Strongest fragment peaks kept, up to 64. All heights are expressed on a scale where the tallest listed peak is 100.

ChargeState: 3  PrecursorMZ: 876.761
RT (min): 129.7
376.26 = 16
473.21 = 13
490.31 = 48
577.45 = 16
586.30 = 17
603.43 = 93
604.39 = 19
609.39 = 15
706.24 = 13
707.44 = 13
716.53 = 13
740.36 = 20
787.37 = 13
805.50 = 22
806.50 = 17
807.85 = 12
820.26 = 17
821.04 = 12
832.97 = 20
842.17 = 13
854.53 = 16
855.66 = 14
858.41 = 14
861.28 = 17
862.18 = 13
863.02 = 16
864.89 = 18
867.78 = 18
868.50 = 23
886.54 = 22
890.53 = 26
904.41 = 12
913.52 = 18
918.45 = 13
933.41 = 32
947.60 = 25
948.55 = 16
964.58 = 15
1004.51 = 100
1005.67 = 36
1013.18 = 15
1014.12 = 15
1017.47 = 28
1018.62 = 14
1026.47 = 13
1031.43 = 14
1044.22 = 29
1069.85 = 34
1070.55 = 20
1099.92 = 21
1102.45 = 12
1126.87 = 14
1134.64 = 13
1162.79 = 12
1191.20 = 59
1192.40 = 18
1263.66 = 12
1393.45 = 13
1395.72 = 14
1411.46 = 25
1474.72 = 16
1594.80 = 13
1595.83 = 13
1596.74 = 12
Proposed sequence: NMALFEEEMDSNPMVSSLLNK[+229.1629], probability 99%
Chemical formula: C109[13C]4H183N26[15N]O38S3
Theoretical neutral mass: 2627.2484 Da
Intensity explained: 43%
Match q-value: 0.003
Measured neutral mass: 2627.261 Da
Order taken from the database: N1-L4, M9-N12, P13-M14
Annotated peaks: 376.26 (y1); 473.21 (y2-NH3); 490.31 (y2); 577.45 (b5); 586.30 (y3-NH3); 603.43 (y3); 604.39 (y3 isotope); 609.39 (y9^2); 706.24 (b6 or b12^2); 716.53 (y4); 820.26 (b14^2); 832.97 (y13^2); 890.53 (y6); 904.41 (b16-H2O^2); 913.52 (b16^2); 964.58 (b8); 1004.51 (b18-H2O^2); 1026.47 (y16^2); 1069.85 (b19^2); 1099.92 (y17^2); 1126.87 (b20^2); 1411.46 (b12)

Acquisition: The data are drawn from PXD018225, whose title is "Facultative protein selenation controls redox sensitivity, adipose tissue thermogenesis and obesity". The origin of the sample is Mus musculus. For digestion, trypsin was used. How were the spectra acquired? On LTQ Orbitrap Velos, using CID. Low-resolution MS/MS; allow 0.5 m/z on fragment masses.